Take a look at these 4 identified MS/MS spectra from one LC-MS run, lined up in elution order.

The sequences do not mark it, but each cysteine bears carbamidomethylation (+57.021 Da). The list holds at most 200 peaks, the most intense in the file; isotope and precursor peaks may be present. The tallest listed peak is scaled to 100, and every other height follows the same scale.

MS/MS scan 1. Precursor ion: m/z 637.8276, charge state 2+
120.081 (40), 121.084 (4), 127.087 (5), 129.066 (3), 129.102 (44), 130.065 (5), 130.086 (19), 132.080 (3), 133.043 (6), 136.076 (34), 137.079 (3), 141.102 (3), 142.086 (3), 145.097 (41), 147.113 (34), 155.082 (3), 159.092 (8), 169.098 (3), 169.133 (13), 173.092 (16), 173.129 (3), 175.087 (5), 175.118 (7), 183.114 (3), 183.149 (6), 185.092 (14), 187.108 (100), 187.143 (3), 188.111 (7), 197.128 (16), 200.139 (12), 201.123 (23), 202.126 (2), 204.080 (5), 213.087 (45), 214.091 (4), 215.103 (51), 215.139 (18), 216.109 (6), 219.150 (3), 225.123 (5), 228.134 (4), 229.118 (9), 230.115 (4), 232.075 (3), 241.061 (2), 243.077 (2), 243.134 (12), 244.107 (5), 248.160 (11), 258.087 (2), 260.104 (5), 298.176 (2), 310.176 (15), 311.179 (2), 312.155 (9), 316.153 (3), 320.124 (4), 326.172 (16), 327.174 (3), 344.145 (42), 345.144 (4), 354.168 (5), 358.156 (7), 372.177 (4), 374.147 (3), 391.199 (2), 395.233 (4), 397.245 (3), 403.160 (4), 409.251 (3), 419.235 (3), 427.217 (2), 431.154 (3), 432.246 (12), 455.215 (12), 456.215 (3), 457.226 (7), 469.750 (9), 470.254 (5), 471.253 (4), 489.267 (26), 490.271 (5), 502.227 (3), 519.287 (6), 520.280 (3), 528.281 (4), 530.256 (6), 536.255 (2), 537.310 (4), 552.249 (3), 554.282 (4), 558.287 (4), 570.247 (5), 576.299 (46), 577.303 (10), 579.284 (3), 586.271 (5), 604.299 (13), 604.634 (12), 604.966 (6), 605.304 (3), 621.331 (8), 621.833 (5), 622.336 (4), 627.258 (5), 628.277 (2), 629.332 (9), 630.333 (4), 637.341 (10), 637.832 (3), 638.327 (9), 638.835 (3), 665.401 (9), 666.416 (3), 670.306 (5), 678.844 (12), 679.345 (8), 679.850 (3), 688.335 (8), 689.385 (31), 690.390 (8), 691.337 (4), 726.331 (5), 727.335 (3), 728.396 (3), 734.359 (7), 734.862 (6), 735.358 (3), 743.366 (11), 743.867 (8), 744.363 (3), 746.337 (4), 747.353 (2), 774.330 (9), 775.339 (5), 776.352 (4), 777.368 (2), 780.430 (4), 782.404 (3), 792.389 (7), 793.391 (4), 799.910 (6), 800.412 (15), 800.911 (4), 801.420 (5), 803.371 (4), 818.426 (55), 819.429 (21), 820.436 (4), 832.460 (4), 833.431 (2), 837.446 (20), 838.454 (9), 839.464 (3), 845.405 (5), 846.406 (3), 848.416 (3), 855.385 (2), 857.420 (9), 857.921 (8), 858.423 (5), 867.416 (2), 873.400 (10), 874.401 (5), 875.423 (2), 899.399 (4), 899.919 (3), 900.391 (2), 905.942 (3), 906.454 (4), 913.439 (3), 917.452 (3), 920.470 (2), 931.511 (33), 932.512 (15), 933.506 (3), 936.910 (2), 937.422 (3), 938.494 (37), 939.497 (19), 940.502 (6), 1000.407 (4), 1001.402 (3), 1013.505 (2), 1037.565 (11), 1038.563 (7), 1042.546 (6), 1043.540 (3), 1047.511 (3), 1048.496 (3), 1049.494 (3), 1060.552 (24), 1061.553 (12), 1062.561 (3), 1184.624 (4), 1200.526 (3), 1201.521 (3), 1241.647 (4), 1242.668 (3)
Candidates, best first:
1. DVEIEISGPSTK - 99%
PTMs: none | Formula: C54H91N13O22 | Cleavages seen: 9 of 11 | Taxon: Dicentrarchus labrax | Precursor neutral mass: 1273.641 Da | Order taken from the database: D1-V2, P9-S10
Fragment matches: [(129.102, "y1-H2O"), (130.086, "y1-NH3"), (147.113, "y1"), (187.108, "a2"), (188.111, "a2 13C"), (215.103, "b2"), (248.160, "y2"), (316.153, "a3"), (344.145, "b3"), (354.168, "internal EIE-H2O"), (372.177, "internal EIE"), (432.246, "y4"), (457.226, "b4"), (489.267, "y5"), (490.271, "y5 13C"), (558.287, "y6-H2O"), (576.299, "y6"), (577.303, "y6 13C"), (586.271, "b5"), (637.832, "prec++"), (689.385, "y7"), (690.390, "y7 13C"), (800.412, "y8-H2O"), (801.420, "y8-H2O 13C"), (818.426, "y8"), (819.429, "y8 13C"), (820.436, "y8 13C2"), (931.511, "y9"), (932.512, "y9 13C"), (1042.546, "y10-H2O"), (1060.552, "y10"), (1061.553, "y10 13C"), (1062.561, "y10 13C2")]
Likely co-fragmented peptide: VPDIENGFVTGDKQVYK/3 at m/z 636.99, with b2 197.128, y2 310.176, b3 312.155, b5 554.282, y5 665.401, y6 780.430, y7 837.446, y8 938.494, y9 1037.565, y10 1184.624, y11 1241.647

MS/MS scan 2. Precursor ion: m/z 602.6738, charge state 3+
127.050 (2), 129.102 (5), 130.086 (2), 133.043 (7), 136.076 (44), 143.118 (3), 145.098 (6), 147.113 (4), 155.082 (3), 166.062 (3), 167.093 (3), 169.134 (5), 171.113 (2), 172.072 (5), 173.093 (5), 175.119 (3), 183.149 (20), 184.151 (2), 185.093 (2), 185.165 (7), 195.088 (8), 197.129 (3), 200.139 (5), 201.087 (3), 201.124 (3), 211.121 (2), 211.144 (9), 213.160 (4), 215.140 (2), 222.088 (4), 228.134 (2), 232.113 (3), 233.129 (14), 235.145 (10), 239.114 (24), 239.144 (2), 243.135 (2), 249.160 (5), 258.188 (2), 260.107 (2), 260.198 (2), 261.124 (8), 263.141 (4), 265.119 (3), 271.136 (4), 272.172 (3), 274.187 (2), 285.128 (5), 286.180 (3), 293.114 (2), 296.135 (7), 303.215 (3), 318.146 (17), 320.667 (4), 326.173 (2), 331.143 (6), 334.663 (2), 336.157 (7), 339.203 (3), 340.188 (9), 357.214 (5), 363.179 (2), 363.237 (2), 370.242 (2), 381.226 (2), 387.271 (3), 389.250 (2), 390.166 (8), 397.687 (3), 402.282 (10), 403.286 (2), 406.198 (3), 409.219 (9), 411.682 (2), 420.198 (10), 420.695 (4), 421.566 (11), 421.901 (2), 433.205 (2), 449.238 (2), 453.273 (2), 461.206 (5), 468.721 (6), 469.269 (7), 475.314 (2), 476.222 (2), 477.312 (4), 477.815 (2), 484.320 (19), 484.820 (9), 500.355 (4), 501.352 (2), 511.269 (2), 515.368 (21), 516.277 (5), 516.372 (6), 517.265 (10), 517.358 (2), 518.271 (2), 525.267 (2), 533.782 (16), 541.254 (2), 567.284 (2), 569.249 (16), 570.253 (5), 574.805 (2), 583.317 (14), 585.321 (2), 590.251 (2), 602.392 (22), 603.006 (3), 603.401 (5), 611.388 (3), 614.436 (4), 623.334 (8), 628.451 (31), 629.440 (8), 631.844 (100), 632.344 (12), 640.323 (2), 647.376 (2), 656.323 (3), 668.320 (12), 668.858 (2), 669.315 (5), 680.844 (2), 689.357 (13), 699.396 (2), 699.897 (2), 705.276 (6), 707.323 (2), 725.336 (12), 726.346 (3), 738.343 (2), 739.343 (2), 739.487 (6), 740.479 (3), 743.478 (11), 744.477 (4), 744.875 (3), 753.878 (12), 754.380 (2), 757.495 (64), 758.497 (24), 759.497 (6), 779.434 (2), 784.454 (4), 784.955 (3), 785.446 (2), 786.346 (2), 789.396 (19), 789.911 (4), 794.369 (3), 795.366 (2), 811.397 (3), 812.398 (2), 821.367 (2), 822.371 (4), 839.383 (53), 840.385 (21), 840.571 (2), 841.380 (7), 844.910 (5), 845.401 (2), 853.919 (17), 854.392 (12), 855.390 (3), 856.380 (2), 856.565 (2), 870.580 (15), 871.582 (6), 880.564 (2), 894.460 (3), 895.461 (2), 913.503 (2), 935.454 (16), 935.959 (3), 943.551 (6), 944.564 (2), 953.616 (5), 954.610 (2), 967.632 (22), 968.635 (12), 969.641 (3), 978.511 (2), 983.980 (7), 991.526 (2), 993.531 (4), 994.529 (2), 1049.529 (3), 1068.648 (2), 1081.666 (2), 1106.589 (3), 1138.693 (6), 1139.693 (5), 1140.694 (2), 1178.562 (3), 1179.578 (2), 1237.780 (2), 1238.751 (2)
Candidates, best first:
1. THGICVGNPLEIIVRK - 99%
PTMs: only the fixed ones | Formula: C79H136N24O22S | Cleavages seen: 14 of 15 | Taxon: Dicentrarchus labrax | Precursor neutral mass: 1805.000 Da | Order taken from the database: T1-H2
Fragment matches: [(129.102, "y1-H2O"), (130.086, "y1-NH3"), (133.043, "immonium C(cam)"), (147.113, "y1"), (211.121, "a2"), (239.114, "b2"), (258.188, "y4++"), (285.128, "b5++"), (296.135, "b3"), (303.215, "y2"), (331.143, "internal GIC"), (334.663, "b6++"), (340.188, "internal PLE"), (363.179, "b7++"), (370.242, "y6-H2O++"), (381.226, "a4"), (402.282, "y3"), (403.286, "y3 13C"), (409.219, "b4"), (411.682, "b8-NH3++"), (420.198, "b8++"), (453.273, "internal PLEI"), (468.721, "b9++"), (475.314, "y8-H2O++"), (484.320, "y8++"), (484.820, "y8++ 13C"), (515.368, "y4"), (516.372, "y4 13C"), (525.267, "b10++"), (541.254, "a5"), (569.249, "b5"), (570.253, "b5 13C"), (628.451, "y5"), (640.323, "a6"), (668.320, "b6"), (699.396, "y12++"), (699.897, "y12++ 13C"), (707.323, "b7-H2O"), (725.336, "b7"), (726.346, "b7 13C"), (739.487, "y6-H2O"), (757.495, "y6"), (758.497, "y6 13C"), (759.497, "y6 13C2"), (784.454, "y14++"), (784.955, "y14++ 13C"), (821.367, "b8-H2O"), (839.383, "b8"), (840.385, "b8 13C"), (870.580, "y7"), (871.582, "y7 13C"), (967.632, "y8"), (968.635, "y8 13C"), (969.641, "y8 13C2"), (1049.529, "b10"), (1081.666, "y9"), (1138.693, "y10"), (1139.693, "y10 13C"), (1140.694, "y10 13C2"), (1178.562, "b11")]

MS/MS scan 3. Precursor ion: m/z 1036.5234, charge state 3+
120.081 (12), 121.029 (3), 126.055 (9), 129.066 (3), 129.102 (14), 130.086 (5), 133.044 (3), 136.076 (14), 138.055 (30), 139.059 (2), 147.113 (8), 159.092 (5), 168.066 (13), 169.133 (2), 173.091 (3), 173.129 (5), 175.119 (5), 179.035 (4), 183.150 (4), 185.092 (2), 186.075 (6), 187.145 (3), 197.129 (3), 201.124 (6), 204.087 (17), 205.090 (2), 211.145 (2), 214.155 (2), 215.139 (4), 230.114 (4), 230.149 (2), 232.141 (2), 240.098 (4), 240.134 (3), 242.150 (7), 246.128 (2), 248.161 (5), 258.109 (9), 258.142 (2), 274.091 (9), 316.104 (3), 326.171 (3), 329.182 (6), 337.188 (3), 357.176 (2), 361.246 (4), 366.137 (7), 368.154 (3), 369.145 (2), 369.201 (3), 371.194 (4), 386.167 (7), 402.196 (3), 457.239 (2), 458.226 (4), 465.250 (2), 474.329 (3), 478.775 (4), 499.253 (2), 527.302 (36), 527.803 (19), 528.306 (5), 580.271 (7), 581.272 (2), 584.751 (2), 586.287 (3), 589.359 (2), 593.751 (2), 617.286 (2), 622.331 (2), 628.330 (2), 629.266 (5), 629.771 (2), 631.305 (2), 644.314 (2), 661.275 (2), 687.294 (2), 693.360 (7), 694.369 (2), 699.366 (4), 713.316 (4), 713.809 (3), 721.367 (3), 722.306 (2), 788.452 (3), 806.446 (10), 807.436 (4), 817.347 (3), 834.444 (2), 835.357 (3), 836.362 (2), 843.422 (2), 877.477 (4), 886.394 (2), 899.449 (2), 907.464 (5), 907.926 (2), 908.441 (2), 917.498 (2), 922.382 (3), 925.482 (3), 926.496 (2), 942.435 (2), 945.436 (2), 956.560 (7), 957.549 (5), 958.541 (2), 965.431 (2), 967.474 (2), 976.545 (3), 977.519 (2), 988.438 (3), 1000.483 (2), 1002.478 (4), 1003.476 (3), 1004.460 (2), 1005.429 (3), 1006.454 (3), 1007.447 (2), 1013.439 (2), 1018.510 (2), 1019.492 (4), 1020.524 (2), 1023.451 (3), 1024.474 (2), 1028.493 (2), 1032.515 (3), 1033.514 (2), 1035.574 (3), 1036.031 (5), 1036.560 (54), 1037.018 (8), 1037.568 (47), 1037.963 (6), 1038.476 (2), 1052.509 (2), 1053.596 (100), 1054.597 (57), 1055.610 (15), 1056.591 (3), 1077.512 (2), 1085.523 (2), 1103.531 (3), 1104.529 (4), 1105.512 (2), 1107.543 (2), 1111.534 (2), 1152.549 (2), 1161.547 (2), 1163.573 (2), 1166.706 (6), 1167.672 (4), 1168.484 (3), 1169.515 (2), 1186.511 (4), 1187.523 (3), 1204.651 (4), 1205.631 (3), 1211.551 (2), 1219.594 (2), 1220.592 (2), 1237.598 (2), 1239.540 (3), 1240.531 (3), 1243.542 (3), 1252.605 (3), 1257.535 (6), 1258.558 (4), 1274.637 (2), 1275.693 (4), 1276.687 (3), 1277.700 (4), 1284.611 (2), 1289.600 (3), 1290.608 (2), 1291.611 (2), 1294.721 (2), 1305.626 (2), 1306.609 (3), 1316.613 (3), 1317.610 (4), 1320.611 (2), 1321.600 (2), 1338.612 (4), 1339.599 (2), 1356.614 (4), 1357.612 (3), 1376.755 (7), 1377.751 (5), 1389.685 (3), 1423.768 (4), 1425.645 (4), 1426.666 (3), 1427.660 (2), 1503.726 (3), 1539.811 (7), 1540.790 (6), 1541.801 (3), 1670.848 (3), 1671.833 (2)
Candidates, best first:
1. LTESADM[+15.9949]ASTYAVSLQEQLPPAAQDLITK - 99%
PTMs: oxidation on M7 | Formula: C134H219N33O49S | Cleavages seen: 14 of 28 | Taxon: Dicentrarchus labrax | Precursor neutral mass: 3106.548 Da | Order taken from the database: L1-T2, E3-A8, T10-A12, S14-Q16, E17-L19, P21-A22, A23-Q24
Fragment matches: [(129.102, "y1-H2O"), (130.086, "y1-NH3"), (136.076, "immonium Y"), (147.113, "y1"), (187.145, "a2"), (197.129, "b2-H2O"), (215.139, "b2"), (230.149, "y2-H2O"), (240.134, "internal PAA"), (248.161, "y2"), (326.171, "b3-H2O"), (329.182, "internal SLQ"), (337.188, "internal PPAA"), (357.176, "internal QDL"), (361.246, "y3"), (368.154, "internal QEQ-H2O"), (371.194, "internal LQE"), (386.167, "internal QEQ"), (458.226, "internal SLQE"), (465.250, "internal PPAAQ"), (474.329, "y4"), (478.775, "y9++"), (499.253, "internal LQEQ"), (527.302, "y10++"), (527.803, "y10++ 13C"), (528.306, "y10++ 13C2"), (580.271, "internal PPAAQD"), (581.272, "internal PPAAQD 13C"), (589.359, "y5"), (788.452, "y7"), (817.347, "b8-H2O"), (835.357, "b8"), (836.362, "b8 13C"), (917.498, "y17-NH3++"), (922.382, "b9"), (1005.429, "b10-H2O"), (1053.596, "y10"), (1054.597, "y10 13C"), (1168.484, "b11-H2O"), (1257.535, "b12"), (1277.700, "y12-NH3"), (1356.614, "b13"), (1357.612, "b13 13C"), (1423.768, "y13")]

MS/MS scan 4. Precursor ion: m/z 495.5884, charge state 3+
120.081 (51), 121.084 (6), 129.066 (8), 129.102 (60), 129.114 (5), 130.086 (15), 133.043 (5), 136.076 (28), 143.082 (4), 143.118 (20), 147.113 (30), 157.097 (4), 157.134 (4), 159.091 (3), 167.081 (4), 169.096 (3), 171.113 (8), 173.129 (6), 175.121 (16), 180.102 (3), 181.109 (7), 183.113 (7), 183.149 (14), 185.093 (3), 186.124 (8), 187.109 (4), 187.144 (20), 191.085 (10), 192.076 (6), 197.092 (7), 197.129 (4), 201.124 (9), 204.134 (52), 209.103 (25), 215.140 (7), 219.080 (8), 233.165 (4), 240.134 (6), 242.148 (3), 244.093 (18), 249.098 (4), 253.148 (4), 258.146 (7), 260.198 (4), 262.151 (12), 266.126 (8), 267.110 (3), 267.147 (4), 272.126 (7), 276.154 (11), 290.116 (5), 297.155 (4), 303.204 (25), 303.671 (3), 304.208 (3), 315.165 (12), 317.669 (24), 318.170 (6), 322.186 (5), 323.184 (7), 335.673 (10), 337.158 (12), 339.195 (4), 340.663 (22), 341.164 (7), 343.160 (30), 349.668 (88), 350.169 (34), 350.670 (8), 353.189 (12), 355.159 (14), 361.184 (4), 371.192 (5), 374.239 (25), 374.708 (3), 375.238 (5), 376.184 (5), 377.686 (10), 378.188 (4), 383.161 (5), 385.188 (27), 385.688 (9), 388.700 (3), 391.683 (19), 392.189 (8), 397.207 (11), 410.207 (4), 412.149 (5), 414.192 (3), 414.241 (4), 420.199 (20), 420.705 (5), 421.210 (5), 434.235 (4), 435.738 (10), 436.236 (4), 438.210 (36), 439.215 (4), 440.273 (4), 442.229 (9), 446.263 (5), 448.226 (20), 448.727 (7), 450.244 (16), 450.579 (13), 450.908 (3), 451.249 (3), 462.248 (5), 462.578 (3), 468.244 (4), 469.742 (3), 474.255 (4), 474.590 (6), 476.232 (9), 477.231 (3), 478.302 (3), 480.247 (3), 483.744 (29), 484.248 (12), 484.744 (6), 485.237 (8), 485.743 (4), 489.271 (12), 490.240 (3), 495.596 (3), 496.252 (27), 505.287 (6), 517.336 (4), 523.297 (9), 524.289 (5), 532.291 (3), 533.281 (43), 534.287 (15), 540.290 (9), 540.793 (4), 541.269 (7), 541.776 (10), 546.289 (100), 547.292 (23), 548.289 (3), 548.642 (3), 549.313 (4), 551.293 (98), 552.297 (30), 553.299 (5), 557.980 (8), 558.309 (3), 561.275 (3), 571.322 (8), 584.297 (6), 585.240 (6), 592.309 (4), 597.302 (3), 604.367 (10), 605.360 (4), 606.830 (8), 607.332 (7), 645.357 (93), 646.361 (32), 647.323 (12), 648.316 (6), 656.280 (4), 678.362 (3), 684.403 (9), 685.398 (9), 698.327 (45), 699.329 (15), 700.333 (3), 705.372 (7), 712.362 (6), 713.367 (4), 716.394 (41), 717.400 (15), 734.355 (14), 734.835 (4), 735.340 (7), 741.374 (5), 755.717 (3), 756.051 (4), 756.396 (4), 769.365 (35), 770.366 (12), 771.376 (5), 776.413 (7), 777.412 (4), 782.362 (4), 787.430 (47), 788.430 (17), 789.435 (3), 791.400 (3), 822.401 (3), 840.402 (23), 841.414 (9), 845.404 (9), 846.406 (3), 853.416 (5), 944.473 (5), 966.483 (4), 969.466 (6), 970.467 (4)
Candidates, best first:
1. AHGATIM[+15.9949]AAVGDAVGK - 99%
PTMs: oxidation on M7 | Formula: C62H105N19O21S | Cleavages seen: 14 of 15 | Taxon: Dicentrarchus labrax | Precursor neutral mass: 1483.743 Da | Order taken from the database: A1-H2
Fragment matches: [(129.066, "internal GA"), (129.102, "y1-H2O"), (130.086, "y1-NH3"), (143.082, "internal AA"), (143.118, "internal AV-CO"), (147.113, "y1"), (157.097, "internal VG"), (171.113, "internal AV"), (181.109, "a2"), (186.124, "y2-H2O"), (187.109, "y2-NH3"), (187.144, "internal TI-CO"), (191.085, "internal M[+15.9949]A-CO"), (197.129, "internal TI-H2O"), (204.134, "y2"), (209.103, "b2"), (215.140, "internal TI"), (219.080, "internal M[+15.9949]A"), (242.148, "internal AAV"), (244.093, "internal GDA"), (266.126, "b3"), (267.147, "b6-H2O++"), (272.126, "internal VGD"), (276.154, "b6++"), (290.116, "internal M[+15.9949]AA"), (303.204, "y3"), (304.208, "y3 13C"), (323.184, "y7++"), (337.158, "b4"), (340.663, "b7-H2O++"), (341.164, "b7-H2O++ 13C"), (343.160, "internal AVGD"), (349.668, "b7++"), (350.169, "b7++ 13C"), (350.670, "b7++ 13C2"), (374.239, "y4"), (375.238, "y4 13C"), (376.184, "b8-H2O++"), (385.188, "b8++"), (385.688, "b8++ 13C"), (420.199, "b5-H2O"), (438.210, "b5"), (439.215, "b5 13C"), (474.255, "prec-CH4SO+++"), (474.590, "prec-CH4SO+++ 13C"), (489.271, "y5"), (523.297, "a6"), (533.281, "b6-H2O"), (534.287, "b6-H2O 13C"), (546.289, "y6"), (547.292, "y6 13C"), (551.293, "b6"), (552.297, "b6 13C"), (553.299, "b6 13C2"), (645.357, "y7"), (646.361, "y7 13C"), (698.327, "b7"), (699.329, "b7 13C"), (700.333, "b7 13C2"), (705.372, "b8-CH4SO"), (716.394, "y8"), (717.400, "y8 13C"), (741.374, "a8"), (769.365, "b8"), (770.366, "b8 13C"), (771.376, "b8 13C2"), (787.430, "y9"), (788.430, "y9 13C"), (789.435, "y9 13C2"), (822.401, "b9-H2O"), (840.402, "b9")]

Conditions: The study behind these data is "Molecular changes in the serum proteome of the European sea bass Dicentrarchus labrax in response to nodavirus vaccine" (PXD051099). The sample is from Dicentrarchus labrax. The sample: material: blood serum. Digested with trypsin. MS instrument: Orbitrap Exploris 480.